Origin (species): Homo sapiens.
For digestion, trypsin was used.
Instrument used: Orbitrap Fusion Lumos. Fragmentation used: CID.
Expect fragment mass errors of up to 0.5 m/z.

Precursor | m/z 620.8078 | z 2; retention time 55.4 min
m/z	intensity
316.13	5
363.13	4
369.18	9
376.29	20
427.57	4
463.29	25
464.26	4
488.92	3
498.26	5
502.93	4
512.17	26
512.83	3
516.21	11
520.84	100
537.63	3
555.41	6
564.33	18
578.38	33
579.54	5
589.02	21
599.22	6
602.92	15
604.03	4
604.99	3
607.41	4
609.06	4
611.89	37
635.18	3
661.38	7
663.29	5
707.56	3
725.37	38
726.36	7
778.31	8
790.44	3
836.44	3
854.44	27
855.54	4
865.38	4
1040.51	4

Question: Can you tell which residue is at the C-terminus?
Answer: K, that is, lysine.

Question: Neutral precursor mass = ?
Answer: It is 1239.601 Da, since (m/z − 1.00728) × 2 gives that value.

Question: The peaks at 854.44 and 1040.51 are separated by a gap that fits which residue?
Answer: A difference of 186.07 is observed; it matches tryptophan (W), residue mass 186.08.

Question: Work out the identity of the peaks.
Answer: 376.29 = y1 +K(tmt); 463.29 = y2 +S; 578.38 = y3 +D; 725.37 = y4 +M(ox); 854.44 = y5 +E; 1040.51 = y6 +W; 520.84 = y6 2+; 564.33 = y7 2+ +S; 516.21 = b4; 663.29 = b5 +M(ox); 778.31 = b6 +D; 865.38 = b7 +S; 836.44 = y5-H2O; 369.18 = b3-H2O; 498.26 = b4-H2O; 611.89 = parent-H2O 2+; 464.26 = y2 iso1; 579.54 = y3 iso1; 726.36 = y4 iso1; 855.54 = y5 iso1

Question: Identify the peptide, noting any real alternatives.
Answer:
* ISWEM(ox)DSK(tmt), 99%